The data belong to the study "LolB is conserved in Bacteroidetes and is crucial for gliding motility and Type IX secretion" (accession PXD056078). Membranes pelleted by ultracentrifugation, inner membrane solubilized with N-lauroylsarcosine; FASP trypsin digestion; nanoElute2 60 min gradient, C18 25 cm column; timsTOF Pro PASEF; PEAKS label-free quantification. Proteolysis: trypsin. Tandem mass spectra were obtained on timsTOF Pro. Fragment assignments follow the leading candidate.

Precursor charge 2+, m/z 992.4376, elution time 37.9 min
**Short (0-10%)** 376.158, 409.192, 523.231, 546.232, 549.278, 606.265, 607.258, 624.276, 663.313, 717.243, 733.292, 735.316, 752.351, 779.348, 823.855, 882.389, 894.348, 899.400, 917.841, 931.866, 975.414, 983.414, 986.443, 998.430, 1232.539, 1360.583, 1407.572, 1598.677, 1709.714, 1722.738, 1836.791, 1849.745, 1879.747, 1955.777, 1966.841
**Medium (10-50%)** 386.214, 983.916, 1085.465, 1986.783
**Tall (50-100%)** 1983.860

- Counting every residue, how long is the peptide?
  16 amino acid residues.

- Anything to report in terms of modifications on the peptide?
  Yes, namely deamidation on N9.

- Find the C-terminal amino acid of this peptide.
  It is arginine (R).

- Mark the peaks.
  386.214: y3 | 549.278: y4 | 663.313: y5 | 998.430: y8 | 1085.465: y9 | 1232.539: y10 | 1360.583: y11 | 1722.738: y14 | 1836.791: y15 | 409.192: b3 | 523.231: b4 | 624.276: b5 | 752.351: b6 | 899.400: b7 | 986.443: b8 | 1598.677: b13 | 779.348: y13-18^2 | 606.265: b5-18 | 607.258: b5-17 | 735.316: b6-17 | 882.389: b7-17 | 983.414: precursor-18^2 | 983.916: precursor-17^2 | 1983.860: precursor

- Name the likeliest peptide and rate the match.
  {"FNFNTQFSN(+0.98)GYNYPNR": "90%"}